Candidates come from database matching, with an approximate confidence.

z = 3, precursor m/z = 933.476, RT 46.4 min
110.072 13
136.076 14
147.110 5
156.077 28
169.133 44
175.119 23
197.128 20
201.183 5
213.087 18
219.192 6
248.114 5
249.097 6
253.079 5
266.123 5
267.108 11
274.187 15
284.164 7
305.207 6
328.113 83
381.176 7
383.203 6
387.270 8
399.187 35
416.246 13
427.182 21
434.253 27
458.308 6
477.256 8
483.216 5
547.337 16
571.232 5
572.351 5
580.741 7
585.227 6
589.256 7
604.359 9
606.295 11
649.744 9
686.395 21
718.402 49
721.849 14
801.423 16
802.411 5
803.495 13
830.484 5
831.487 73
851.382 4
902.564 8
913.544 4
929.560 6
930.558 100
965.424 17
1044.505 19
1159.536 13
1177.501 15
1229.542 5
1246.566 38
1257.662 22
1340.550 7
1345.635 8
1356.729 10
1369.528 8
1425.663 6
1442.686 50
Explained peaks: 175.119 -> y1 +R, 274.187 -> y2 +V, 387.270 -> y3 +I, 458.308 -> y4 +A, 572.351 -> y5 +N, 686.395 -> y6 +N, 801.423 -> y7 +D, 1044.505 -> y9 +NE, 1159.536 -> y10 +D, 1246.566 -> y11 +S, 1345.635 -> y12 +V, 1442.686 -> y13 +P, 721.849 -> y13++, 434.253 -> b1 +[iTRAQ8plex]-E, 547.337 -> b2 +I, 604.359 -> b3 +G, 718.402 -> b4 +N, 831.487 -> b5 +L, 930.558 -> b6 +V, 1257.662 -> b9 +PDD, 1356.729 -> b10 +V, 1229.542 -> y11-NH3, 1425.663 -> y13-NH3, 803.495 -> a5, 902.564 -> a6, 169.133 -> internal VP-CO, 197.128 -> internal VP, 213.087 -> internal PD, 328.113 -> internal PDD, 399.187 -> internal PVSD, 427.182 -> internal VPDD
Sequences that fit:
#1 [iTRAQ8plex]-EIGNLVPDDVPVSDNEDNNAIVR (prob. 99%)
Modified residues: an iTRAQ 8-plex tag on the N-terminus; Calculated monoisotopic mass: 2797.4037 Da; Share of listed intensity explained: 75%; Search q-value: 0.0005; Order taken from the database: P7-D9, N15-E16

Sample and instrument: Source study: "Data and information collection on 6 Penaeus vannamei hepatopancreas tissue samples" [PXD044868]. Sample from Penaeus vannamei. Sample conditions: material: hepatopancreas; treatment: white spot syndrome virus infection; time: 12 h post infection. Protein digestion was performed with trypsin. The peptides were measured on Q Exactive HF.